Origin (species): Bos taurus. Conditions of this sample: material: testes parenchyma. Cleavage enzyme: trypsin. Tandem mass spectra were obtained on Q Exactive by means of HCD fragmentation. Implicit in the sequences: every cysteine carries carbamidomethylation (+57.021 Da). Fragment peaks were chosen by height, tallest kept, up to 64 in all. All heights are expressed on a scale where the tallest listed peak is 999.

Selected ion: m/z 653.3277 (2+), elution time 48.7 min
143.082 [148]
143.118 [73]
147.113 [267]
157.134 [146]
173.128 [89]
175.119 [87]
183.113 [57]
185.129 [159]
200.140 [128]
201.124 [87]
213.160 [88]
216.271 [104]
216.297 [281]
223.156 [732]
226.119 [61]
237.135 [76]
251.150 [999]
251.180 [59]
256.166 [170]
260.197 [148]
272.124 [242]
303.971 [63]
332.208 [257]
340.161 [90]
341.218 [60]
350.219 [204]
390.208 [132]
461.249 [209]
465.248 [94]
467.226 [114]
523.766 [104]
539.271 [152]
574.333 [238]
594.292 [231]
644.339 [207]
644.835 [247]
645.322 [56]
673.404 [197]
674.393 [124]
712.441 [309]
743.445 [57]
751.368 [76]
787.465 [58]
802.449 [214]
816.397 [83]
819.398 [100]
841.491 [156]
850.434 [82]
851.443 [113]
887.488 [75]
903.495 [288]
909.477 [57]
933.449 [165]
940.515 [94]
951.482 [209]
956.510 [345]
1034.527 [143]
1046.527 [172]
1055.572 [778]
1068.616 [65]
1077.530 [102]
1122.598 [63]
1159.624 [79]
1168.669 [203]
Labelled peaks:
175.12 y1 +R
390.21 y3 +SQ
461.25 y4 +A
574.33 y5 +L
673.40 y6 +V
802.45 y7 +E
903.50 y8 +T
1034.53 y9 +M
143.08 b2 +AA
272.12 b3 +E
Putative IDs: {"AAEMTEVLASQR": "99%"}
Chemical formula: C53H92N16O20S
Theoretical neutral mass: 1304.6395 Da
Precursor error: +1.1 ppm
Explained intensity: 17%
Bond coverage: 9 of 11
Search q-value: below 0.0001
Measured neutral mass: 1304.641 Da
Probable second peptide in the scan: HLVDEPQNLIK (2+, m/z 653.36): y1 147.11, b2 251.15, y2 260.20, b3 350.22, b4 465.25, b5 594.29, y6 712.44, b7 819.40, b8 933.45, y8 956.51, b9 1046.53, y9 1055.57